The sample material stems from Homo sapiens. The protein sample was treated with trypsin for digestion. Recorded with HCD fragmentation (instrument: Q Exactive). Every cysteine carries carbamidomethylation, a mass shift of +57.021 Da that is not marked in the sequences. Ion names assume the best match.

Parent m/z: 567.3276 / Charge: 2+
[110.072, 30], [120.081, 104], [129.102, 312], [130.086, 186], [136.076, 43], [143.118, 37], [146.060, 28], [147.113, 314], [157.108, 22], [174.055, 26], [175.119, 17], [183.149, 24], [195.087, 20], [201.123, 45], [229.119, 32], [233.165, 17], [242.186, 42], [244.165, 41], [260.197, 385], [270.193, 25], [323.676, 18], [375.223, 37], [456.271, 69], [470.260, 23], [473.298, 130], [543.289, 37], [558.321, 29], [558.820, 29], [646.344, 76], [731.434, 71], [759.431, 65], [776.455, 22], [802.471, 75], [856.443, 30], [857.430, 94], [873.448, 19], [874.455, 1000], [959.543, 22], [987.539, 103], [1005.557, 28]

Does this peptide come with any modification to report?
Yes, specifically oxidation to kynurenine on W4.

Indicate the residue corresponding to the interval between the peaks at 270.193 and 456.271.
Delta = 186.078; match: tryptophan (W) (residue mass 186.079).

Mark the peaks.
y1 +K at 147.113; y2 +L at 260.197; y3 +D at 375.223; b2 +RL at 270.193; b3 +W at 456.271; b4 +W[+3.9949] at 646.344; b4^2 at 323.676; b5 +L at 759.431; b6 +D at 874.455; b7 +L at 987.539; y1-18 at 129.102; y1-17 at 130.086; y2-18 at 242.186; b6-18 at 856.443; b6-17 at 857.430; a5 at 731.434; a7 at 959.543; p-18^2 at 558.321; int. LD-28 at 201.123; int. LD at 229.119; p-18^2 M+1 at 558.820

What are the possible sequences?
RLWW[+3.9949]LDLK
How sure: 0.90

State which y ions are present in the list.
y1, y2 and y3.

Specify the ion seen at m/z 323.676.
m/z 323.676, ion b4^2, the first 4 residues (RLWW), charge 2+.

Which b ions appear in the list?
b2, b3, b4, b5, b6 and b7.

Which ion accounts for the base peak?
The peak at m/z 874.455 belongs to b6, i.e. the first 6 residues (RLWWLD), charge 1+.